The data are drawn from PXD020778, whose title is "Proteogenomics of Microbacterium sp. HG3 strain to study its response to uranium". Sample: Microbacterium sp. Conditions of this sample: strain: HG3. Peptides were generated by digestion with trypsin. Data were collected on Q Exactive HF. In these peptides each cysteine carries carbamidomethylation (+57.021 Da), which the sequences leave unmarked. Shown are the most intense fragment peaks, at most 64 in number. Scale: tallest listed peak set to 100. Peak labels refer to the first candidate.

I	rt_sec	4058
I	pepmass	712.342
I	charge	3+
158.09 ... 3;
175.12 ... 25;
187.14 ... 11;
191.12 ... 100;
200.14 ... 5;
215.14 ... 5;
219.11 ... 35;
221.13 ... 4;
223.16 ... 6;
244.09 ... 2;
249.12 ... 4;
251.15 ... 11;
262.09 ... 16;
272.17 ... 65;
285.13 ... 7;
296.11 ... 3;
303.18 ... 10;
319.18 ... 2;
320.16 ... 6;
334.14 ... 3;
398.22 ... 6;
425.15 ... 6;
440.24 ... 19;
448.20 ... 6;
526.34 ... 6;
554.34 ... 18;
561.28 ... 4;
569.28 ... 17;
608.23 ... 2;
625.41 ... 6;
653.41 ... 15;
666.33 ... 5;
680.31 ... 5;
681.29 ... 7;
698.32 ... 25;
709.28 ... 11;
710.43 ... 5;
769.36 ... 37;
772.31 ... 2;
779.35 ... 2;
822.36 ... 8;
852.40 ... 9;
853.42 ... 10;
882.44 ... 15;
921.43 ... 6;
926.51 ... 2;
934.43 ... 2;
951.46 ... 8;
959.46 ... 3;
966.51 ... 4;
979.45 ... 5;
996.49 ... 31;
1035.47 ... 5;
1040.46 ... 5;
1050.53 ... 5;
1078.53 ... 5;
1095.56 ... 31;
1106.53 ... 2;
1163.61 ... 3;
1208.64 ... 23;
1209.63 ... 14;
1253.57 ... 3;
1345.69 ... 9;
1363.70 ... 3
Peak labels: 175.12 -> y1 +R, 303.18 -> y2 +Q, 440.24 -> y3 +H, 569.28 -> y4 +E, 698.32 -> y5 +E, 769.36 -> y6 +A, 882.44 -> y7 +L, 996.49 -> y8 +N, 1095.56 -> y9 +V, 1208.64 -> y10 +L, 1345.69 -> y11 +H, 219.11 -> b2 +AF, 320.16 -> b3 +T, 1040.46 -> b8, 1253.57 -> b10 +VN, 158.09 -> y1-NH3, 680.31 -> y5-H2O, 979.45 -> y8-NH3, 1078.53 -> y9-NH3, 772.31 -> b6-H2O, 191.12 -> a2, 221.13 -> int FT-CO, 223.16 -> int HL-CO, 249.12 -> int FT, 251.15 -> int HL, 262.09 -> int TC, 285.13 -> int FH, 398.22 -> int FHL, 425.15 -> int TCY, 448.20 -> int YFH, 608.23 -> int CYFH
Possible peptides:
1. AFTCYFHLVNLAEEHQR (99%)
Modifications: only the fixed ones
Molecular formula: C96H139N27O27S
Theoretical neutral mass: 2134.0054 Da
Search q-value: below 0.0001
Observed mass: 2134.004 Da